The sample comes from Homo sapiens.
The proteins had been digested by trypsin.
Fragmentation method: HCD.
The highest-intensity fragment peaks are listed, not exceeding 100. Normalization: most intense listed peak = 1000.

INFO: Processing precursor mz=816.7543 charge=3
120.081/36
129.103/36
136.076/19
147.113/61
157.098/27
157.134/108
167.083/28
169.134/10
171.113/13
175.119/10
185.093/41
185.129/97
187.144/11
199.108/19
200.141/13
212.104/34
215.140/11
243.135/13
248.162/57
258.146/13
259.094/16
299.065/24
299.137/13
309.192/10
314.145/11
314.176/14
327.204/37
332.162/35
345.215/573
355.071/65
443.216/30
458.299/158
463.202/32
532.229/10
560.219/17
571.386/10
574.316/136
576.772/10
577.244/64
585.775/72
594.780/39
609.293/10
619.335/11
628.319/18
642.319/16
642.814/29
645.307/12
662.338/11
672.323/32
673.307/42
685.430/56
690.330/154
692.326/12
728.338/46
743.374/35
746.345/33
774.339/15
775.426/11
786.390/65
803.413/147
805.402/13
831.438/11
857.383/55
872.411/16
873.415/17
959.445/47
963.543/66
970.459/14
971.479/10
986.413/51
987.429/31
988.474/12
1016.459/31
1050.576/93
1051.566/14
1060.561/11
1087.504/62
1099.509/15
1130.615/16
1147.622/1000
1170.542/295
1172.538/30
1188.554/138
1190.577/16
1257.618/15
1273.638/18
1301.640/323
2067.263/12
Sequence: ALEEGSRESGATIPSFMNIIPTK
Assignment confidence: very high
Modified residues: none
Calculated mass: 2447.2366 Da
Mass error: +1.8 ppm
Matched intensity: 80%
Bonds covered: 18 of 22
From protein: V-type proton ATPase 116 kDa subunit a 2 (ATP6V0A2, Q9Y487)
Protein positions: 341-363
Organism: Homo sapiens
What each peak is: 147.113 (y1) | 248.162 (y2) | 345.215 (y3) | 458.299 (y4) | 571.386 (y5) | 685.430 (y6) | 963.543 (y8) | 1050.576 (y9) | 1147.622 (y10) | 574.316 (y10 2+) | 185.129 (b2) | 314.176 (b3) | 443.216 (b4) | 743.374 (b7) | 872.411 (b8) | 959.445 (b9) | 1016.459 (b10) | 1087.504 (b11) | 1188.554 (b12) | 594.780 (b12 2+) | 1301.640 (b13) | 129.103 (y1-H2O) | 327.204 (y3-H2O) | 1170.542 (b12-H2O) | 585.775 (b12-H2O 2+) | 642.319 (b13-H2O 2+) | 642.814 (b13-NH3 2+) | 873.415 (b17-H2O 2+) | 157.134 (a2) | 988.474 (a10) | 1273.638 (a13) | 157.098 (int. PS-CO) | 167.083 (int. PS-H2O) | 171.113 (int. PT-CO) | 185.093 (int. PS) | 187.144 (int. TI-CO) | 199.108 (int. PT) | 215.140 (int. TI) | 243.135 (int. LE) | 259.094 (int. EE) | 332.162 (int. PSF) | 463.202 (int. PSFM) | 577.244 (int. PSFMN) | 690.330 (int. PSFMNI) | 120.081 (immonium F)